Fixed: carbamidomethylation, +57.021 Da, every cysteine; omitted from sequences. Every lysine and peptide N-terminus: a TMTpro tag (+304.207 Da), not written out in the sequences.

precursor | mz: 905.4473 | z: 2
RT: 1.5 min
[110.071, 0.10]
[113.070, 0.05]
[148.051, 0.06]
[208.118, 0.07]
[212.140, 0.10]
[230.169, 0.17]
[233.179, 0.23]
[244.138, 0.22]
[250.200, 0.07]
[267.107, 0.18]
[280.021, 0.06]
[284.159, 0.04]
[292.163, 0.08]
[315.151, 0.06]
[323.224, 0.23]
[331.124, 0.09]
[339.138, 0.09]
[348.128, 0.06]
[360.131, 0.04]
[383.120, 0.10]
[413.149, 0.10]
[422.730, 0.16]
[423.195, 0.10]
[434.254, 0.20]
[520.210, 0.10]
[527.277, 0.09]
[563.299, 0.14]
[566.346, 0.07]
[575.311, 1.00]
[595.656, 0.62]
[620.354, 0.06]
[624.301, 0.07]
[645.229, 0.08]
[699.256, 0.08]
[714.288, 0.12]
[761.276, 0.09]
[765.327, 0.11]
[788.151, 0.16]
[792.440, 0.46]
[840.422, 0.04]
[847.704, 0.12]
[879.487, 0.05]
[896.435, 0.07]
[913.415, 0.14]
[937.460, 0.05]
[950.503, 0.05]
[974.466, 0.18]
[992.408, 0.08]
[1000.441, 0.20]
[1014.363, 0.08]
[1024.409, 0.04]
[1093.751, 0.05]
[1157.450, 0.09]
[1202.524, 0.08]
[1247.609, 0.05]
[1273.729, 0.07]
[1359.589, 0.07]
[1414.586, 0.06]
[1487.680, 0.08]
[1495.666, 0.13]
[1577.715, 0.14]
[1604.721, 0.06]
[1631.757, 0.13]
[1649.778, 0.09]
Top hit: EEHCASPEDK
Est. probability: 0.99
Mods: only the fixed ones
Precursor mass error: -3.3 ppm
Intensity explained: 21%
Bonds covered: 7 of 9
Protein: Microtubule-associated protein 1B (MAP1B, P46821)
Taxon: Homo sapiens
Specificity: one end was not made by the enzyme
Order not shown by the fragments: H3-C4, P7-E8
Labelled peaks:
[110.071, 0.10] = Imm-H
[113.070, 0.05] = unknown
[148.051, 0.06] = unknown
[208.118, 0.07] = unknown
[212.140, 0.10] = unknown
[230.169, 0.17] = unknown
[233.179, 0.23] = unknown
[244.138, 0.22] = unknown
[250.200, 0.07] = unknown
[267.107, 0.18] = unknown
[280.021, 0.06] = unknown
[284.159, 0.04] = unknown
[292.163, 0.08] = unknown
[315.151, 0.06] = unknown
[323.224, 0.23] = unknown
[331.124, 0.09] = unknown
[339.138, 0.09] = unknown
[348.128, 0.06] = unknown
[360.131, 0.04] = unknown
[383.120, 0.10] = unknown
[413.149, 0.10] = unknown
[422.730, 0.16] = unknown
[423.195, 0.10] = unknown
[434.254, 0.20] = b(1)
[520.210, 0.10] = unknown
[527.277, 0.09] = unknown
[563.299, 0.14] = b(2)
[566.346, 0.07] = y(2)
[575.311, 1.00] = unknown
[595.656, 0.62] = unknown
[620.354, 0.06] = unknown
[624.301, 0.07] = y(8)++
[645.229, 0.08] = unknown
[699.256, 0.08] = unknown
[714.288, 0.12] = unknown
[761.276, 0.09] = unknown
[765.327, 0.11] = unknown
[788.151, 0.16] = unknown
[792.440, 0.46] = y(4)
[840.422, 0.04] = unknown
[847.704, 0.12] = unknown
[879.487, 0.05] = y(5)
[896.435, 0.07] = p-H2O++
[913.415, 0.14] = b(5)-H2O
[937.460, 0.05] = unknown
[950.503, 0.05] = y(6)
[974.466, 0.18] = unknown
[992.408, 0.08] = unknown
[1000.441, 0.20] = b(6)-H2O
[1014.363, 0.08] = unknown
[1024.409, 0.04] = unknown
[1093.751, 0.05] = unknown
[1157.450, 0.09] = unknown
[1202.524, 0.08] = unknown
[1247.609, 0.05] = y(8)
[1273.729, 0.07] = unknown
[1359.589, 0.07] = b(9)
[1414.586, 0.06] = unknown
[1487.680, 0.08] = unknown
[1495.666, 0.13] = unknown
[1577.715, 0.14] = unknown
[1604.721, 0.06] = unknown
[1631.757, 0.13] = unknown
[1649.778, 0.09] = unknown

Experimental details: Species sampled: Homo sapiens. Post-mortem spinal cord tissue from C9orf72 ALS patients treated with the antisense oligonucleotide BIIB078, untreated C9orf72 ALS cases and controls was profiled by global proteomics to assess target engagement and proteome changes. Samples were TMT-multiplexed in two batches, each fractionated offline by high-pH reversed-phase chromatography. Recorded for this sample: run type: fraction series; material: spinal cord tissue; extract: high-pH reversed-phase peptide fraction; fraction: 28. Digestion enzyme: trypsin. Tandem mass spectra were obtained on Orbitrap Astral by means of HCD fragmentation.